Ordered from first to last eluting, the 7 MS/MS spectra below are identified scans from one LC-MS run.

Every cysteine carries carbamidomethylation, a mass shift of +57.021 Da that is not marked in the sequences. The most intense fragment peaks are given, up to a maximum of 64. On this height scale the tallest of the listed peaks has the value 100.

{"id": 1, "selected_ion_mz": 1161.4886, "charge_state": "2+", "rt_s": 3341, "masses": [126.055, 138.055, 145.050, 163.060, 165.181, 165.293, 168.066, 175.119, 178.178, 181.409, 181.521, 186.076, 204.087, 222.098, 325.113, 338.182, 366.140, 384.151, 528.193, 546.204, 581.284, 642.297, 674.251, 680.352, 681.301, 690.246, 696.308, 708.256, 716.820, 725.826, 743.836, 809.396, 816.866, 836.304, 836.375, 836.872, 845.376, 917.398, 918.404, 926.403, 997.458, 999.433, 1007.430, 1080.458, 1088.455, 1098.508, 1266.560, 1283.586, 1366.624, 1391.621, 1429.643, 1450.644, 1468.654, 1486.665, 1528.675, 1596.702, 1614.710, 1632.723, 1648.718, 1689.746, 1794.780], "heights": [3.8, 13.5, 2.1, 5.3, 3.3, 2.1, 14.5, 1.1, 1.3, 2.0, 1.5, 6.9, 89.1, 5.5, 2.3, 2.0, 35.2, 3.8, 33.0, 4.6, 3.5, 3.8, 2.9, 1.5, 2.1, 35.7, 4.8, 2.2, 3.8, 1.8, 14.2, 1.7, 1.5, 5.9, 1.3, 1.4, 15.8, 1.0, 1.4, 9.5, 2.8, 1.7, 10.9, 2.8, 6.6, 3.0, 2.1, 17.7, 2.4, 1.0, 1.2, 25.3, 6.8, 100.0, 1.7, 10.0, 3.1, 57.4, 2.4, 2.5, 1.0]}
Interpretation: N[+1038.3751]ATGMEVGWYR, probability 90%
Peak assignments: 1486.665 -> Y1, 204.087 -> ox HexNAc, 1632.723 -> Y1+Fuc, 366.140 -> ox HexHexNAc, 528.193 -> ox Hex2HexNAc, 1283.586 -> Y0, 845.376 -> Y2++, 168.066 -> ox HexNAc-2H2O, 743.836 -> Y1++, 138.055 -> ox HexNAc fragment, 1007.430 -> Y4++, 926.403 -> Y3++, 186.076 -> ox HexNAc-H2O, 1088.455 -> Y5++, 642.297 -> Y0++, 581.284 -> y4, 1098.508 -> y9, 997.458 -> y8, 1689.746 -> Y2, 338.182 -> y2, 809.396 -> y6, 816.866 -> Y1+Fuc++, 680.352 -> y5, 918.404 -> Y2+Fuc++, 175.119 -> y1

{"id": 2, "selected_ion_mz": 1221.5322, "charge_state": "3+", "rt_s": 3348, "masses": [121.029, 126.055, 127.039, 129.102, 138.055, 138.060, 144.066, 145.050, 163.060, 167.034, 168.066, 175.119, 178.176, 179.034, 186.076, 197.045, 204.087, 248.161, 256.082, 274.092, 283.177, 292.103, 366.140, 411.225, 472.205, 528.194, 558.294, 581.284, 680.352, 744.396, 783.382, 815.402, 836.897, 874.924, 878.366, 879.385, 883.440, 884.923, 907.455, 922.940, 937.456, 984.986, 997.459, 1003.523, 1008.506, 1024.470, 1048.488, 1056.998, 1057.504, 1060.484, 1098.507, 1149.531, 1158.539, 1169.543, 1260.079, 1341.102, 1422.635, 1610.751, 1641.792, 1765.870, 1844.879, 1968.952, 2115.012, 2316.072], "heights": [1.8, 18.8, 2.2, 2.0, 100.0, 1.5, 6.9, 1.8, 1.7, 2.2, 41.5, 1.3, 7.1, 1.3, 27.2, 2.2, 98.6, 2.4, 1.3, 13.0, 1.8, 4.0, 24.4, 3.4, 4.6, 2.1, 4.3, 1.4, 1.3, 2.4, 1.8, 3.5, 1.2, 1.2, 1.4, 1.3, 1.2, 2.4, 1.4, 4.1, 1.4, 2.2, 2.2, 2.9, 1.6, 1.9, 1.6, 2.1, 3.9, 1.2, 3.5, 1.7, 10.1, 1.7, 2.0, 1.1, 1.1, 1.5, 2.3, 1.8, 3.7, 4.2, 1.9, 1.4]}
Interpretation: TPASDPHGDNLTYSVFYTK plus an N-glycan near 1550 Da; its composition is open, probability 90%
Peak assignments: 138.055 -> ox HexNAc fragment, 204.087 -> ox HexNAc, 168.066 -> ox HexNAc-2H2O, 186.076 -> ox HexNAc-H2O, 366.140 -> ox HexHexNAc, 1158.539 -> Y1++, 144.066 -> ox HexNAc fragment, 472.205 -> b5, 558.294 -> y4, 1057.504 -> Y0++ M+1, 411.225 -> y3, 744.396 -> y6, 248.161 -> y2, 1641.792 -> y14, 528.194 -> ox Hex2HexNAc, 1056.998 -> Y0++, 1260.079 -> Y2++, 129.102 -> y1-H2O, 1008.506 -> y8, 878.366 -> b9, 907.455 -> y7, 2316.072 -> Y1, 1341.102 -> Y3++

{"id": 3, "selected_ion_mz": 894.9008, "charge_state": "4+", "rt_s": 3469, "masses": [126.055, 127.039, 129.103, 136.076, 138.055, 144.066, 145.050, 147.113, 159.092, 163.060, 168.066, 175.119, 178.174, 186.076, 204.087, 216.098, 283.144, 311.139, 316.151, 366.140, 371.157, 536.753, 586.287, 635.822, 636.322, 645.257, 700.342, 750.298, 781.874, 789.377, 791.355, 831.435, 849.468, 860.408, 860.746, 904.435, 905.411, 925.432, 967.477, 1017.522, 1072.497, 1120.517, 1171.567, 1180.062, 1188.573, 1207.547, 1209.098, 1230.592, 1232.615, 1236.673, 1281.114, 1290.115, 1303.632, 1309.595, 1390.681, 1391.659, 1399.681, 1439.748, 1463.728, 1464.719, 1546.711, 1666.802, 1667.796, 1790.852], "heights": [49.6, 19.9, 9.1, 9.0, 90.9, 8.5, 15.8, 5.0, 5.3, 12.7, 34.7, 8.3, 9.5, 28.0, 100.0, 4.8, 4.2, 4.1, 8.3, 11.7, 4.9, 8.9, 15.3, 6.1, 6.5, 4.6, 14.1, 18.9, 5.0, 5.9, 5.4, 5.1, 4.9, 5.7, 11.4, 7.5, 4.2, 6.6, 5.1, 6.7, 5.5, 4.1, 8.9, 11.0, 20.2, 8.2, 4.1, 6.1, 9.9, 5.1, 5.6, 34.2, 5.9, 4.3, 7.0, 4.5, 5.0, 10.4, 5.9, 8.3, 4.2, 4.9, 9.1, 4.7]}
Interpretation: HNFRPGTDFVVEYIDSNHTK carrying about 1200 Da of N-glycan of unsettled composition, probability 90%
Peak assignments: 204.087 -> ox HexNAc, 138.055 -> ox HexNAc fragment, 168.066 -> ox HexNAc-2H2O, 1290.115 -> Y1++, 186.076 -> ox HexNAc-H2O, 700.342 -> b12++, 366.140 -> ox HexHexNAc, 860.746 -> Y1+++ M+1, 1667.796 -> y14, 129.103 -> y1-H2O, 136.076 -> Imm-Y, 1171.567 -> b10, 536.753 -> b9++, 144.066 -> ox HexNAc fragment, 316.151 -> int IDS, 925.432 -> b8, 636.322 -> b11++ M+1, 635.822 -> b11++, 860.408 -> Y1+++, 1072.497 -> b9, 781.874 -> b13++, 1399.681 -> b12, 147.113 -> y1, 371.157 -> int PGTD, 1790.852 -> b15, 1391.659 -> Y2++

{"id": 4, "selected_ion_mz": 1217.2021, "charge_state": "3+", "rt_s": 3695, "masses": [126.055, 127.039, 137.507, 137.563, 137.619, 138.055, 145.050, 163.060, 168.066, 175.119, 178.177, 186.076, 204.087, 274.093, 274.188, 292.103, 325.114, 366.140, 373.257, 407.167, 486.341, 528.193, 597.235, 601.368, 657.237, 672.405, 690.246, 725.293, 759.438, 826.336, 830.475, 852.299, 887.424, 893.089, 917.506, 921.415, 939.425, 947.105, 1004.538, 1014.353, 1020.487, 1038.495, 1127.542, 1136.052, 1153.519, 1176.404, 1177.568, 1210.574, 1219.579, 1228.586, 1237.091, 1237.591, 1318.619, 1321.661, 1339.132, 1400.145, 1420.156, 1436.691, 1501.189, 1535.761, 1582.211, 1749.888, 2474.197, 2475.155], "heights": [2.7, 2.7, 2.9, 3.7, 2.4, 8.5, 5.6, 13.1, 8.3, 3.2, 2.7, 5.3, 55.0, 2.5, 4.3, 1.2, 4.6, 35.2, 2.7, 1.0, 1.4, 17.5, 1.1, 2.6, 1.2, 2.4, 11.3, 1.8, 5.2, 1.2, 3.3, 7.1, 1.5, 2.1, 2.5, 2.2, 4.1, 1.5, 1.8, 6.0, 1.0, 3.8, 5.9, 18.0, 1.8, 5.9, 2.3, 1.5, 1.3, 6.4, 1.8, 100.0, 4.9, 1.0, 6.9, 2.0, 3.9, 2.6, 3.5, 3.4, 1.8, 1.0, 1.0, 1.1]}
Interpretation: YTCTAQTIVDN[+1378.4757]SSASADLVVR, probability 90%
Peak assignments: 1237.591 -> Y1++, 204.087 -> ox HexNAc, 366.140 -> ox HexHexNAc, 1136.052 -> Y0++, 528.193 -> ox Hex2HexNAc, 138.055 -> ox HexNAc fragment, 168.066 -> ox HexNAc-2H2O, 1339.132 -> Y2++, 186.076 -> ox HexNAc-H2O, 759.438 -> y7, 274.188 -> y2, 939.425 -> b8, 1420.156 -> Y3++, 1038.495 -> b9, 1501.189 -> Y4++, 830.475 -> y8, 175.119 -> y1, 373.257 -> y3, 601.368 -> y5, 917.506 -> y9, 672.405 -> y6, 921.415 -> b8-H2O, 893.089 -> Y2+++, 725.293 -> b6, 1153.519 -> b10, 1004.538 -> y10, 1582.211 -> Y5++, 947.105 -> Y3+++, 486.341 -> y4, 826.336 -> b7, 597.235 -> b5, 2474.197 -> Y1, 1020.487 -> b9-H2O

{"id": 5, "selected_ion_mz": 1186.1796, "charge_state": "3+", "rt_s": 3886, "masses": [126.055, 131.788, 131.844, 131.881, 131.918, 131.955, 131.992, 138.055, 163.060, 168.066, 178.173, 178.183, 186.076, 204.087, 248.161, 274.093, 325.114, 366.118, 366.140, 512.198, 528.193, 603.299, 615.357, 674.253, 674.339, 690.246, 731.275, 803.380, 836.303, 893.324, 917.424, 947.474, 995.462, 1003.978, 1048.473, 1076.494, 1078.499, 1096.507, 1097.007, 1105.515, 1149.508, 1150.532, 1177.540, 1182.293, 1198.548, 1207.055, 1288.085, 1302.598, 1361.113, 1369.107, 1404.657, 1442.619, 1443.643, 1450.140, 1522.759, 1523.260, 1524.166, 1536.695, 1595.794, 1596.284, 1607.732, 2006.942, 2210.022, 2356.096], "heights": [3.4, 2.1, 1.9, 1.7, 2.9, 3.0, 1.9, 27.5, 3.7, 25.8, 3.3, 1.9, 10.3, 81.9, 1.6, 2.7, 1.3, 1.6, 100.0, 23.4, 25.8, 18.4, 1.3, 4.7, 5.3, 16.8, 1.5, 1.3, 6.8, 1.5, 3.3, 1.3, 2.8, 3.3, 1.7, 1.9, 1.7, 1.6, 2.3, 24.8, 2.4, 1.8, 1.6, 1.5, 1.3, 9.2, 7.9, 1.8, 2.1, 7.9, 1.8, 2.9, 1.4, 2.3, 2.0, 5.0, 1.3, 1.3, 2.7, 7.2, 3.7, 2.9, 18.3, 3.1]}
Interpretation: AVISMLNETMNEAPEETK carrying about 1550 Da of N-glycan of unsettled composition, probability 90%
Peak assignments: 366.140 -> ox HexHexNAc, 204.087 -> ox HexNAc, 138.055 -> ox HexNAc fragment, 528.193 -> ox Hex2HexNAc, 168.066 -> ox HexNAc-2H2O, 1105.515 -> Y1++, 512.198 -> ox HexHexNAcFuc, 603.299 -> y5, 2210.022 -> Y1, 186.076 -> ox HexNAc-H2O, 1207.055 -> Y2++, 1288.085 -> Y3++, 1369.107 -> Y4++, 674.339 -> y6, 917.424 -> y8, 1003.978 -> Y0++, 2356.096 -> Y1+Fuc, 2006.942 -> Y0, 1149.508 -> y10, 1450.140 -> Y5++, 1404.657 -> b13, 1048.473 -> y9, 248.161 -> y2, 615.357 -> b6, 803.380 -> y7

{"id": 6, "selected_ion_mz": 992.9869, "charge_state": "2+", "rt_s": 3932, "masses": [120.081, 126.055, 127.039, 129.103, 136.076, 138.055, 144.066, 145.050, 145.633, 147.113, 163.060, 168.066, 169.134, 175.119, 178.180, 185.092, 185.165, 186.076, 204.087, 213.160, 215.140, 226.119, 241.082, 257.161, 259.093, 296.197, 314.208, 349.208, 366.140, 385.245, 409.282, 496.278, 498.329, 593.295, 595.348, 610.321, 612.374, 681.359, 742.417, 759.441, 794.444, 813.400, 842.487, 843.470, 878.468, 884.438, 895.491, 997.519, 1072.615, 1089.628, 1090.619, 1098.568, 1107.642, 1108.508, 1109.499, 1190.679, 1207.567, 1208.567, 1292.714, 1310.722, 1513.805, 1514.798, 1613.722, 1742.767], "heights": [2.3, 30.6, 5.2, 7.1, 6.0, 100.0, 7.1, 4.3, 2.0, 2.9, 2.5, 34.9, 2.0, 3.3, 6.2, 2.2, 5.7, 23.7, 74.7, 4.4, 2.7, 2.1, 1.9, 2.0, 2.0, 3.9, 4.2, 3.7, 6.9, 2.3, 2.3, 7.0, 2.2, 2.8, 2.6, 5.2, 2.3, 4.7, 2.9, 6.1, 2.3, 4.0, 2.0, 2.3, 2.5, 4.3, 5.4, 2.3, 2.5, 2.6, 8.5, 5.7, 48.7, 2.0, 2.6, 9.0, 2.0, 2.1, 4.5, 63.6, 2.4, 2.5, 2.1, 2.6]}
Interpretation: VLTLAN[+876.3223]FTTK via the M+1 peak, probability 90%
Peak assignments: 138.055 -> ox HexNAc fragment, 204.087 -> ox HexNAc, 1310.722 -> Y1, 1107.642 -> Y0, 168.066 -> ox HexNAc-2H2O, 186.076 -> ox HexNAc-H2O, 144.066 -> ox HexNAc fragment, 129.103 -> y1-H2O, 496.278 -> y4, 366.140 -> ox HexHexNAc, 759.441 -> b7, 185.165 -> a2, 895.491 -> y8, 610.321 -> y5, 681.359 -> y6, 213.160 -> b2, 314.208 -> b3, 296.197 -> b3-H2O, 349.208 -> y3, 147.113 -> y1, 742.417 -> b7-NH3, 593.295 -> y5-NH3, 215.140 -> int LT, 595.348 -> b6-NH3, 1514.798 -> Y2 M+1, 878.468 -> y8-NH3, 1513.805 -> Y2, 794.444 -> y7, 843.470 -> b8-NH3, 120.081 -> Imm-F, 409.282 -> b4-H2O, 612.374 -> b6, 498.329 -> b5

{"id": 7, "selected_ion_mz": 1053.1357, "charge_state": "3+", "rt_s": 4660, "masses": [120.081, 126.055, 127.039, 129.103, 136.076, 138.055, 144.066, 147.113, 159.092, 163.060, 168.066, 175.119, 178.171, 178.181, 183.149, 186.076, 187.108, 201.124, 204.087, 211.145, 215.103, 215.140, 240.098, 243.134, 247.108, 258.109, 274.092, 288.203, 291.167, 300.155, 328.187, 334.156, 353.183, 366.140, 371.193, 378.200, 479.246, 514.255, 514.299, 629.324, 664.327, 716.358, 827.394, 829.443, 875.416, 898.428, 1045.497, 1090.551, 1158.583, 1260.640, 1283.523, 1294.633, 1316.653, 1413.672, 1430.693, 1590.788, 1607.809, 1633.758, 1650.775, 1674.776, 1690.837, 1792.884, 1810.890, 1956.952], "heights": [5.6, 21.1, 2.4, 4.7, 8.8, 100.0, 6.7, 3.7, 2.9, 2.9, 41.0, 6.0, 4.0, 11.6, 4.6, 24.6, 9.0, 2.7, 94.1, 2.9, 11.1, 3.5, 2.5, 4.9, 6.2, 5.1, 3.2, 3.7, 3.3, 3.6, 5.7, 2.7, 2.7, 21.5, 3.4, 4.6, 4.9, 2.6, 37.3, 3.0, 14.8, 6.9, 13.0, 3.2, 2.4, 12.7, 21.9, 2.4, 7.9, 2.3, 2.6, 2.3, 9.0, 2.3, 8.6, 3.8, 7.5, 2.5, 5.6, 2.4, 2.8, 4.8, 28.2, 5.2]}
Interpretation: EQLFFNLSDPELR plus an N-glycan near 1550 Da; its composition is open, probability 90%
Peak assignments: 138.055 -> ox HexNAc fragment, 204.087 -> ox HexNAc, 168.066 -> ox HexNAc-2H2O, 514.299 -> y4, 1810.890 -> Y1, 186.076 -> ox HexNAc-H2O, 366.140 -> ox HexHexNAc, 1607.809 -> Y0, 716.358 -> y6, 144.066 -> ox HexNAc fragment, 175.119 -> y1, 120.081 -> Imm-F, 1956.952 -> Y1+Fuc, 258.109 -> b2, 243.134 -> int EL, 288.203 -> y2, 215.140 -> int EL-CO, 371.193 -> b3, 829.443 -> y7, 629.324 -> y5, 353.183 -> b3-H2O, 201.124 -> int LS, 240.098 -> b2-H2O, 1090.551 -> y9

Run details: Recorded for this sample: organism: Mus musculus; material: brain; treatment: hexosaminidase. The digesting enzyme was trypsin. MS/MS on Orbitrap Fusion Lumos, fragmentation by HCD.